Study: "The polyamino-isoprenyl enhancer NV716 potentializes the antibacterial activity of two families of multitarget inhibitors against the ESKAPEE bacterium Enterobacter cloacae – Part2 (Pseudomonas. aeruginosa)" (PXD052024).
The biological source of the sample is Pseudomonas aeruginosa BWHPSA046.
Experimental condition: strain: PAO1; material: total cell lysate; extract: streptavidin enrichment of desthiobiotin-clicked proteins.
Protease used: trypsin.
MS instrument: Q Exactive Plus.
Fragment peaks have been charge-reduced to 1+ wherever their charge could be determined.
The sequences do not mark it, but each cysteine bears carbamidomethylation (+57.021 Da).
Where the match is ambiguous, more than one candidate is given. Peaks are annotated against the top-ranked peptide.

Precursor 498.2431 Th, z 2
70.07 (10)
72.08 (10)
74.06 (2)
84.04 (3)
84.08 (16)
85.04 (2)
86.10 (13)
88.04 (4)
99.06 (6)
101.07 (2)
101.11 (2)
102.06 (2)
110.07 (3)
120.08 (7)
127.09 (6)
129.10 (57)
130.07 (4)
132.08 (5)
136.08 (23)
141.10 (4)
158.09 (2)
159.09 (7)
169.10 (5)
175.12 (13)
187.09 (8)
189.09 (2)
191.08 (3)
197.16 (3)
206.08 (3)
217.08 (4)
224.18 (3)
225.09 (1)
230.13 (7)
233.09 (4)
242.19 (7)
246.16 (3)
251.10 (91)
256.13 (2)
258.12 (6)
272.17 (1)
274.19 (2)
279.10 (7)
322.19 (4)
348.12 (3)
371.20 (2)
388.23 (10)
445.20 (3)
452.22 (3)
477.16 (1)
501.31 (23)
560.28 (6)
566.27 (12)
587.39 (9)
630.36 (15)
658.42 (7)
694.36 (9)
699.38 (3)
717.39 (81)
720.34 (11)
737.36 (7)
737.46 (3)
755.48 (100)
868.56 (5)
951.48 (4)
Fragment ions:
| m/z | ion |
|---|---|
| 72.08 | imm. V |
| 84.04 | imm. E-H2O |
| 86.10 | imm. L/I |
| 88.04 | a_1 |
| 102.06 | imm. E |
| 136.08 | imm. Y |
| 158.09 | y_1-NH3 |
| 175.12 | y_1 |
| 189.09 | internal SE-CO |
| 217.08 | internal SE |
| 251.10 | a_2 |
| 274.19 | y_2 |
| 279.10 | b_2 |
| 348.12 | b_3-H2O |
| 371.20 | y_3-NH3 |
| 388.23 | y_3 |
| 477.16 | b_4-H2O |
| 501.31 | y_4 |
| 630.36 | y_5 |
| 699.38 | y_6-H2O |
| 717.39 | y_6 |
Leading candidate: DYSEINVR (almost certain)
Mods: none
Elemental formula: C42H66N12O16
Share of listed intensity explained: 46%
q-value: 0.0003